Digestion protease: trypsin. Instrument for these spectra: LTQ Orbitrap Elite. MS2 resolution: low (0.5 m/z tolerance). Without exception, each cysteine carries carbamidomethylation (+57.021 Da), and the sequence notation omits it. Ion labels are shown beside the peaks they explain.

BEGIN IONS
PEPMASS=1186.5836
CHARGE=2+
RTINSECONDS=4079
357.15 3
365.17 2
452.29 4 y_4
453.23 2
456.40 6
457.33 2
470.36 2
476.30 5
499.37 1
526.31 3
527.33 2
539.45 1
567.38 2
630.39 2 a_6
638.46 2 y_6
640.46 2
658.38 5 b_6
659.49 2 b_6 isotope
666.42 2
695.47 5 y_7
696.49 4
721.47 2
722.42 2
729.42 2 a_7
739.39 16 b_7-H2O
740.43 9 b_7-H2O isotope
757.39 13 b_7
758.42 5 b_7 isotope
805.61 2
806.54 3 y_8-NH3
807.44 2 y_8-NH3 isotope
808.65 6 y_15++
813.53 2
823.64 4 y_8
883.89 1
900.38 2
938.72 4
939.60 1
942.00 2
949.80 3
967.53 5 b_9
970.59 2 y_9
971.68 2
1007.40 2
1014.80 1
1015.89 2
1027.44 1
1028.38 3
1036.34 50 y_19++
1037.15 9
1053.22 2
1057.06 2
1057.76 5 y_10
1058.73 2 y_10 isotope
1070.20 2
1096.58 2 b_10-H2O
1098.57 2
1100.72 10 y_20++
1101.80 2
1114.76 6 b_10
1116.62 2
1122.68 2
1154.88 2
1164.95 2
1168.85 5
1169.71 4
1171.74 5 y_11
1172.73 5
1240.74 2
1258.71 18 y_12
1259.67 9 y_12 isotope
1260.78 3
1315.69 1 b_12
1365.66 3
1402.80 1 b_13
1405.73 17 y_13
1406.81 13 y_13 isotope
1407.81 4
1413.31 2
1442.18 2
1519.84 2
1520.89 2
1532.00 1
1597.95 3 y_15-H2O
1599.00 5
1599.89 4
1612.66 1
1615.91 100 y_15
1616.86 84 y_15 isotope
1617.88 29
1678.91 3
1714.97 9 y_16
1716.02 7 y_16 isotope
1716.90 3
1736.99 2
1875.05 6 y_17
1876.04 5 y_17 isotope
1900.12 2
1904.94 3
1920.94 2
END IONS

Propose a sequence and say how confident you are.
* ATEPVCVPIFSNSFQGSVFSAK (confidence 0.99)

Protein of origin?
REH2-associated factor 2 (H2F2, Q584U2), residues 83 to 104.

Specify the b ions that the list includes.
b6, b7, b9, b10, b12 and b13.

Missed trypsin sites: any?
No, none.

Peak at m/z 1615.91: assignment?
m/z 1615.91 represents y_15, namely the last 15 residues (PIFSNSFQGSVFSAK), charge 1+.